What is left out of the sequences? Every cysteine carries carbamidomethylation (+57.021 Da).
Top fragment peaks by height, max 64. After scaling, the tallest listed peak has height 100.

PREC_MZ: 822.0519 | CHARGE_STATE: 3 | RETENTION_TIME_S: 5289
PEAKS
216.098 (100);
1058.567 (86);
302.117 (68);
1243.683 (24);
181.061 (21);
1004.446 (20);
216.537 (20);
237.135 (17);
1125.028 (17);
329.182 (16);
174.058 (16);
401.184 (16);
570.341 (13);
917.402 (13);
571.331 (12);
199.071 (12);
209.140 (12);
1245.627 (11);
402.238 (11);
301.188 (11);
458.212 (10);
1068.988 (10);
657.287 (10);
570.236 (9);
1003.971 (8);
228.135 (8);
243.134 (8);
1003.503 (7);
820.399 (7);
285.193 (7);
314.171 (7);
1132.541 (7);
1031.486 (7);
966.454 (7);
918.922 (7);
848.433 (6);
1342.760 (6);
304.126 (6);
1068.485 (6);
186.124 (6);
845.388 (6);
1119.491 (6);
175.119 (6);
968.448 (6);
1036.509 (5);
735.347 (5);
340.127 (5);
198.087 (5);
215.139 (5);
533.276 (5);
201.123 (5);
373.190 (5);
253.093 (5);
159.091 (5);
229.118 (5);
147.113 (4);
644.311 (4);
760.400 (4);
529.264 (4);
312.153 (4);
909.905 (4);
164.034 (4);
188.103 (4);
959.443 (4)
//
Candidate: SQLEAVFLRDWDSPYSHDLDA
Match probability: 0.90
Formula: C110H158N28O37
Mass error: -0.2 ppm
Cleavages seen: 9 of 20
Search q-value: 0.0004
Protein match: 5'-3' exonuclease PLD3 (PLD3, Q2KJJ8)
Position in protein: 458-478
Organism: Bos taurus
Specificity: one end was not made by the enzyme
Order not shown by the fragments: S1-Q2, L8-D12, P14-Y15, S16-A21
Annotation: y6+ at 657.287; y8+ at 917.402; y9+ at 1004.446; y14++ at 845.388; y15++ at 918.922; y16++ at 968.448; y17++ at 1003.971; y18++ at 1068.485; y19++ at 1125.028; b2+ at 216.098; b3+ at 329.182; b5+ at 529.264; y15-H2O++ at 909.905; y16-H2O++ at 959.443; b2-H2O+ at 198.087; b2-NH3+ at 199.071; b3-NH3+ at 312.153; a2+ at 188.103; a3+ at 301.188; internal LEA at 314.171; internal SHD at 340.127; Imm-W at 159.091; y18++ 13C at 1068.988

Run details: This sample is of Bos taurus origin. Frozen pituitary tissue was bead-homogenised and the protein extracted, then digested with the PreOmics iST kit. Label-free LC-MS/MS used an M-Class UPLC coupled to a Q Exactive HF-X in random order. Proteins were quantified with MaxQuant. Conditions of this sample: material: anterior pituitary; time: 21 weeks of age. Digestion: trypsin. Ion dissociation was performed by HCD.